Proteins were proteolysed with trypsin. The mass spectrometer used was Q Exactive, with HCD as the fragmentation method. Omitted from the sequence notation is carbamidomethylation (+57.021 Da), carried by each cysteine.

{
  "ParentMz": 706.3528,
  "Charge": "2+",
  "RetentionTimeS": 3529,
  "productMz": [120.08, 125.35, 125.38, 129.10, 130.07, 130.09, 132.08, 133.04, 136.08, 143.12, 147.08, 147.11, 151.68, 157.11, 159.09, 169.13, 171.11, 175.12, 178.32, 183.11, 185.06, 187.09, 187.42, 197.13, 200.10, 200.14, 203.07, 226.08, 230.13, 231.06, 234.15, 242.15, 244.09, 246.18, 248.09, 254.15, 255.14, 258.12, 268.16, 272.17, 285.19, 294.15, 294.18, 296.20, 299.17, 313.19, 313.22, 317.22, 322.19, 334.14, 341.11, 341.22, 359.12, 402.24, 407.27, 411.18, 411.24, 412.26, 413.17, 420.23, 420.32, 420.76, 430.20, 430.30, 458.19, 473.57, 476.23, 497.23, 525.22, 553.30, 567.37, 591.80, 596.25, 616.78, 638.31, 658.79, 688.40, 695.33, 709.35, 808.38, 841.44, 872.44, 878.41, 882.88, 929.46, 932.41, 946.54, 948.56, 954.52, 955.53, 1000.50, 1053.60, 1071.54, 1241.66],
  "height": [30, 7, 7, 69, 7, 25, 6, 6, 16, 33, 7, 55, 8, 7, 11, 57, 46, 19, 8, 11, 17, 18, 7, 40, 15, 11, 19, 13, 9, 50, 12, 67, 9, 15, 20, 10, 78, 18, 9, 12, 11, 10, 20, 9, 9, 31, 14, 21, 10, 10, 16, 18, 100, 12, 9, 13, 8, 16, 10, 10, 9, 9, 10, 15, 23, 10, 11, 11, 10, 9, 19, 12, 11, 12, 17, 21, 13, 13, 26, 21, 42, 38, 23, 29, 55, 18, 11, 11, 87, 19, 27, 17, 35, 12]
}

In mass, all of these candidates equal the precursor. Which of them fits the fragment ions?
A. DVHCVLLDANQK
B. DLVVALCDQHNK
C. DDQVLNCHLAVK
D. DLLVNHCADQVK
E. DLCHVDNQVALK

Which one? C, DDQVLNCHLAVK. b and y ions matched: 1 for A, 1 for B, 11 for C, 2 for D and 2 for E.

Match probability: 0.99
Annotated peaks:
y1-18: 129.10
y1-17: 130.09
immonium C(cam): 133.04
y1: 147.11
a2: 203.07
b2: 231.06
y2: 246.18
y3: 317.22
int HLA: 322.19
b3-18: 341.11
int QVL: 341.22
b3: 359.12
int CHL: 411.18
y4: 430.30
b4: 458.19
int LNCH: 525.22
y5: 567.37
y7: 841.44
y8: 954.52
y9: 1053.60